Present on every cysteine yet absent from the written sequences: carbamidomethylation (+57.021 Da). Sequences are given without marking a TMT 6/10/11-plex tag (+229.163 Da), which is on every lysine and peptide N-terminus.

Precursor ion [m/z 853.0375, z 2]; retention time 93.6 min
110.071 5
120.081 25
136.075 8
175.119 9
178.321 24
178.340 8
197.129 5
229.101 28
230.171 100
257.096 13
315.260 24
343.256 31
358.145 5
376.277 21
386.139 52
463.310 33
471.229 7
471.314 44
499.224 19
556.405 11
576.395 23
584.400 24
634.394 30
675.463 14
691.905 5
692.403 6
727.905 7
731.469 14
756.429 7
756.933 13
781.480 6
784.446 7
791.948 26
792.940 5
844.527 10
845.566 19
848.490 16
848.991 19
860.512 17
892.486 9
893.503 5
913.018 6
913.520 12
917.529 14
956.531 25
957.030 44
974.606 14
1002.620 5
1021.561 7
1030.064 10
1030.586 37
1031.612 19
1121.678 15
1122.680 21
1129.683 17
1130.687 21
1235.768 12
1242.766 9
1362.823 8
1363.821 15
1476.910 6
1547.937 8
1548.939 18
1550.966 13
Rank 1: LGAIFLEGVTVK - likely; or LGAIFELGVTVK - long shot
The order of two neighbouring residues is in doubt.
Measured neutral mass: 1704.060 Da
Ions assigned under the best match: 120.081: Imm-F | 230.171: intact tag | 315.260: a1 | 343.256: b1 | 376.277: y1 | 471.314: b3 | 556.405: a4 | 576.395: y3 | 584.400: b4 | 675.463: y4 | 731.469: b5 | 844.527: precursor-NH3^2+ | 974.606: y7 | 1121.678: y8 | 1129.683: b9 | 1130.687: b9 isotope | 1362.823: y11

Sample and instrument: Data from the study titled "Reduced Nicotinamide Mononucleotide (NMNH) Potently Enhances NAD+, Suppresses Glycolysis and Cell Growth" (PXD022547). The sample is from Homo sapiens. Sample details: material: cultured cells. Proteins were digested with trypsin. Fragment spectra were generated by HCD and measured on Orbitrap Fusion Lumos.